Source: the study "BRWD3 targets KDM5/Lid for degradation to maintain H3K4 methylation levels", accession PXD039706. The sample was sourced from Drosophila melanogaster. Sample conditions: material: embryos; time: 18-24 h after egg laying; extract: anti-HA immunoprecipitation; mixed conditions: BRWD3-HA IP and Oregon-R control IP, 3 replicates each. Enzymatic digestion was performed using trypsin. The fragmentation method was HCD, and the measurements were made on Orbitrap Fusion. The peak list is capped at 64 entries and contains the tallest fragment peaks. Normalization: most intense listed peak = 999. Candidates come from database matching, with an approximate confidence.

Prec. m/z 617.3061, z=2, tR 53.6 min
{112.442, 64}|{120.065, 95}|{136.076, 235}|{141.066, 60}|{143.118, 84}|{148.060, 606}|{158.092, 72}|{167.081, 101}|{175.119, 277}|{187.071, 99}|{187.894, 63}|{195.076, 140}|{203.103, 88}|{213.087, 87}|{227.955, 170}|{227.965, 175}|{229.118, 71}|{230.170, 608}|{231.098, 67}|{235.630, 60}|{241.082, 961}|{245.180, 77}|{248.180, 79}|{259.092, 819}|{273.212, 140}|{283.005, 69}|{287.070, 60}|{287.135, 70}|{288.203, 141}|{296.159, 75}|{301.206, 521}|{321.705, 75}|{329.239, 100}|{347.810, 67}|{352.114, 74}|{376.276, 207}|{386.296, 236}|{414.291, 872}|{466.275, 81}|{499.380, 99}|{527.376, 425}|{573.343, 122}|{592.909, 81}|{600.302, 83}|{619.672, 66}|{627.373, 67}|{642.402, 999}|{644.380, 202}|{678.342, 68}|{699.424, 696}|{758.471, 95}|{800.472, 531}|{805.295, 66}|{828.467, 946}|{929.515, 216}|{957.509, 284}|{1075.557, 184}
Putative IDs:
1. [TMT6plex]-AILDGEEEE - near certain, 99%
PTMs: a TMT 6/10/11-plex tag on the N-terminus | Theoretical neutral mass: 1232.5975 Da | Error: +0.1 ppm | Share of listed intensity explained: 62% | Bond coverage: 8 of 8 | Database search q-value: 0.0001 | Source protein: V-type proton ATPase subunit a (Vha100-2, Q9VE75) | Position in protein: 826-834 | Organism: Drosophila melanogaster | Neutral mass: 1232.598 Da
Peak labels: 148.060 is y1, 301.206 is b1, 414.291 is b2, 527.376 is b3, 642.402 is b4, 699.424 is b5, 828.467 is b6, 957.509 is b7, 259.092 is y2-18, 273.212 is a1, 386.296 is a2, 499.380 is a3, 800.472 is a6, 929.515 is a7, 187.071 is GE internal, 229.118 is LD internal, 230.170 is tag ion